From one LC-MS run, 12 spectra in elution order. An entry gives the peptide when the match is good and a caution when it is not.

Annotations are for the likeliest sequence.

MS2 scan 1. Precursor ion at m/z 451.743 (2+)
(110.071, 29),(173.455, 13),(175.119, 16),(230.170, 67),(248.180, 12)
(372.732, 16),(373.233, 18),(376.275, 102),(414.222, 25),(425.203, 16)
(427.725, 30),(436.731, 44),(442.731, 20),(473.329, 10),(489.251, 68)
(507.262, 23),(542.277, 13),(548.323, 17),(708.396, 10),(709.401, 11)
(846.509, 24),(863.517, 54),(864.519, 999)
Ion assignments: -
Peptide matches: no reliable match
Neutral mass: 901.471 Da

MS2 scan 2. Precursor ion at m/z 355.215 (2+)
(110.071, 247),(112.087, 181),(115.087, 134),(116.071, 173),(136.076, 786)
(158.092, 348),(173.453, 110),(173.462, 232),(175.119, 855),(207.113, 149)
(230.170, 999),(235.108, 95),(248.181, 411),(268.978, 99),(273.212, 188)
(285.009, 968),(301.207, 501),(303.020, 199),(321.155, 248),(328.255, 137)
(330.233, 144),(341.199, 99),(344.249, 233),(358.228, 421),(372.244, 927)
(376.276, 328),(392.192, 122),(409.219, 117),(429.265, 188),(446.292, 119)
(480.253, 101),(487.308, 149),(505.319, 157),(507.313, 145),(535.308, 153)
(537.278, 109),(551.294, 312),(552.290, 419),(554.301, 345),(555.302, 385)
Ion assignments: -
Peptide matches: unknown
Neutral mass: 708.415 Da

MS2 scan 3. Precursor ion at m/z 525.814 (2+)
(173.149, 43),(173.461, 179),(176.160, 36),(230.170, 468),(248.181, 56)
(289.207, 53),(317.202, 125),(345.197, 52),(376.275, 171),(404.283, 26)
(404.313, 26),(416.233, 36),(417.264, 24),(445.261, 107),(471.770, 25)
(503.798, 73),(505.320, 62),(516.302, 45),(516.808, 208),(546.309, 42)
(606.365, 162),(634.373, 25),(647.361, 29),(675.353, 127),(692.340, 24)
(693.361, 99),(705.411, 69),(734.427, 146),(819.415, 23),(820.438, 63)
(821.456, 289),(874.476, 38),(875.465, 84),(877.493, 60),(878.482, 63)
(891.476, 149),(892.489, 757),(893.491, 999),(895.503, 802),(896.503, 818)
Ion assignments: -
Peptide matches: unknown
Neutral mass: 1049.613 Da

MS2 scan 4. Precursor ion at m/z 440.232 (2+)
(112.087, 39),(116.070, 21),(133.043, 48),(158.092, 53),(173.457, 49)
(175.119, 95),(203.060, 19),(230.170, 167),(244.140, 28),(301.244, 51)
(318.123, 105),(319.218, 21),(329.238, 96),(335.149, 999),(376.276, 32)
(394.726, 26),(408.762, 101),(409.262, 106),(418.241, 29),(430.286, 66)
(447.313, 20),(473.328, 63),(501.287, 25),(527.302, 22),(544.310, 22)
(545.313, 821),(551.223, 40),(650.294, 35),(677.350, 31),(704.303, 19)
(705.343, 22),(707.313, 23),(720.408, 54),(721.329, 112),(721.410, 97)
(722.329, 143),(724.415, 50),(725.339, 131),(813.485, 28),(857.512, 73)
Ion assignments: -
Peptide matches: unknown
Neutral mass: 878.449 Da

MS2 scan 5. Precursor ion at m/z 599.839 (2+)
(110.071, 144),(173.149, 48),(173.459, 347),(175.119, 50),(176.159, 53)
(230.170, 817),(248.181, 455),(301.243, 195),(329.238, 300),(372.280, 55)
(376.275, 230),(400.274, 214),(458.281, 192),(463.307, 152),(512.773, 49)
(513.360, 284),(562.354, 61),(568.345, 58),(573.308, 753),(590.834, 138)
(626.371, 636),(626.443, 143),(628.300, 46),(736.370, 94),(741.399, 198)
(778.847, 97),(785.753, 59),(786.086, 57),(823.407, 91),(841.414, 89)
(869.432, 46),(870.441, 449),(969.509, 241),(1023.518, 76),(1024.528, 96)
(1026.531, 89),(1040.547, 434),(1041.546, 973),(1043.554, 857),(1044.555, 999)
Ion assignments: -
Peptide matches: no confident match
Neutral mass: 1197.663 Da

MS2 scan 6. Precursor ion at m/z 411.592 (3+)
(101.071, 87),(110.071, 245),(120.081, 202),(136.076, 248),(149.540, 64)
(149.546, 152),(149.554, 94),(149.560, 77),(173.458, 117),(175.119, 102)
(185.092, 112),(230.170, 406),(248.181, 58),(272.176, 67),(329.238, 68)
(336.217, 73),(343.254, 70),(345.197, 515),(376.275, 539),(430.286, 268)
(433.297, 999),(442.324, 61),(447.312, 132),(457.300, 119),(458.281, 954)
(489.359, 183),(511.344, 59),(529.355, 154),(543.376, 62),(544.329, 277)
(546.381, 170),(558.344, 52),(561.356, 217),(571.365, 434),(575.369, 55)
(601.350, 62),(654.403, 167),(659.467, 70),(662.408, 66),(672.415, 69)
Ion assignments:
376.275  y(1)
433.297  y(2)
561.356  y(3)
662.408  y(4)
345.197  b(1)
458.281  b(2)
571.365  b(3)
672.415  b(4)
544.329  y(3)-NH3
654.403  b(4)-H2O
430.286  a(2)
101.071  imm(Q)
230.170  whole tag
Peptide matches: {"(+229.16)-DILTQGK(+229.16)": "very likely"}
Formula: C49[13C]8H99N11[15N]2O16
Intensity explained: 63%
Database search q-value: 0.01
Protein: Probable gluconokinase (IDNK, Q5T6J7)
Position in protein: 92-98
Organism: Homo sapiens
Neutral mass: 1231.754 Da

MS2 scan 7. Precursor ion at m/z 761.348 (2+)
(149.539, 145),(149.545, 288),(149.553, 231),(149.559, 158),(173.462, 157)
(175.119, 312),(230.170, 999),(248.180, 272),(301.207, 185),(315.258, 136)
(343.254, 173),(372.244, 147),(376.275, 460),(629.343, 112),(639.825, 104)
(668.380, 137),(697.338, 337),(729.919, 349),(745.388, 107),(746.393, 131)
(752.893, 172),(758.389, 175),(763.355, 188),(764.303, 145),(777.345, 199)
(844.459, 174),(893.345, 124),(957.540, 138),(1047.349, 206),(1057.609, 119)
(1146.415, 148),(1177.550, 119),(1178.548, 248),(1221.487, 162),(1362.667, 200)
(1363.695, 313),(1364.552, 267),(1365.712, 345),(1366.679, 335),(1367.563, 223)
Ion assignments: -
Peptide matches: not identified
Neutral mass: 1520.681 Da

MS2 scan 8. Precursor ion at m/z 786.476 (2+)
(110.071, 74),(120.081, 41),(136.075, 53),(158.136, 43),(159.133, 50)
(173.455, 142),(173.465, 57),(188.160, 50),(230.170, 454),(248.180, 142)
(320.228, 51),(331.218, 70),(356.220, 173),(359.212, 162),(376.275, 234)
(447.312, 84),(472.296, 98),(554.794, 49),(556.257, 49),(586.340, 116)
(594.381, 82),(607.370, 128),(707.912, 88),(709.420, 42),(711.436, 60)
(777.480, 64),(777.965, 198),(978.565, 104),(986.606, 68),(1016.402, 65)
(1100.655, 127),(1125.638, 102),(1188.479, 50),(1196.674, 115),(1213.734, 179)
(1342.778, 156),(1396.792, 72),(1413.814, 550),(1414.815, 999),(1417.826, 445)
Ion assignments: -
Peptide matches: unknown
Neutral mass: 1570.937 Da

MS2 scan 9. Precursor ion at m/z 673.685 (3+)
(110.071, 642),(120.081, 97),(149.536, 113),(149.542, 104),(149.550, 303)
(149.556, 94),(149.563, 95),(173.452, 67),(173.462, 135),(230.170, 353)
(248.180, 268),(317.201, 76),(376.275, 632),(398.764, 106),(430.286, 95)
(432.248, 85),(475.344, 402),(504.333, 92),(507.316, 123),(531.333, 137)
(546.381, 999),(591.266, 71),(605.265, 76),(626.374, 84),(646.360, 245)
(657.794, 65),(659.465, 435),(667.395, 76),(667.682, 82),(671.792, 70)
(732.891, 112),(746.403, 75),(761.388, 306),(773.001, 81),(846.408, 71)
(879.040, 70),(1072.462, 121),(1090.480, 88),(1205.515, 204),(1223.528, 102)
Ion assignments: -
Peptide matches: no peptide assigned
Neutral mass: 2018.033 Da

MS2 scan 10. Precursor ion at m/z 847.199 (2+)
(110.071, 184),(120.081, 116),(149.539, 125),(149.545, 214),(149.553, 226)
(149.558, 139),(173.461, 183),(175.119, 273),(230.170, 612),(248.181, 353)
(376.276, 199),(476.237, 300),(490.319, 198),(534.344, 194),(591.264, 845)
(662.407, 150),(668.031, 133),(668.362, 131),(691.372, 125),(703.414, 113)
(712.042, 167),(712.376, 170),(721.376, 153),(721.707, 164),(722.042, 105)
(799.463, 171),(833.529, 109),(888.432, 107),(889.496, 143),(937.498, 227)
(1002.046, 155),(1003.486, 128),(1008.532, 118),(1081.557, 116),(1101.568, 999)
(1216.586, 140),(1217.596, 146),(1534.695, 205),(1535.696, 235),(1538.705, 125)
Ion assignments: -
Peptide matches: unassigned
Neutral mass: 1692.383 Da

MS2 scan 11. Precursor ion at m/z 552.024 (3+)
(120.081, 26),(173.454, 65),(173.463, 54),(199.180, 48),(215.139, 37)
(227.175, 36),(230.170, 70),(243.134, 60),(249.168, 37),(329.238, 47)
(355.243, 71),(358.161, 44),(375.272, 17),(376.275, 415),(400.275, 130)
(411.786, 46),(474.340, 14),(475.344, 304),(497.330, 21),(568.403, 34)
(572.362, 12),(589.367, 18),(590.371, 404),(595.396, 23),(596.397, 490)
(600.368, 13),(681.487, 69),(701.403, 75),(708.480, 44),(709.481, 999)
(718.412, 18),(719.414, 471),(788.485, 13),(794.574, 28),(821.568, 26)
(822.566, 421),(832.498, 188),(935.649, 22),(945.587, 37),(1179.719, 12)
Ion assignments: -
Peptide matches: unknown
Neutral mass: 1653.050 Da

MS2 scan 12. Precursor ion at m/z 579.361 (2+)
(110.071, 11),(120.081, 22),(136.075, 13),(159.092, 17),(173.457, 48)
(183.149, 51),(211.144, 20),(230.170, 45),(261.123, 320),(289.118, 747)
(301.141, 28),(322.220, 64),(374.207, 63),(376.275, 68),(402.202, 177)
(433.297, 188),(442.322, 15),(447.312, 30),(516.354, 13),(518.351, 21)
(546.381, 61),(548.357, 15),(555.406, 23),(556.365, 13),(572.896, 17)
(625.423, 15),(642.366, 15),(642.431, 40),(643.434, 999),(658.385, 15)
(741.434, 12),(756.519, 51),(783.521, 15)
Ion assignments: -
Peptide matches: no reliable match
Neutral mass: 1156.707 Da

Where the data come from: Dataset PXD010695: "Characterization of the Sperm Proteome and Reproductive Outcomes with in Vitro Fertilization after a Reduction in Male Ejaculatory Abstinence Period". Organism: Homo sapiens. Sample details: material: sperm from semen; clinical group: normal. Protease for the digest: trypsin. The measurements used Orbitrap Fusion as the mass spectrometer and HCD for fragmentation.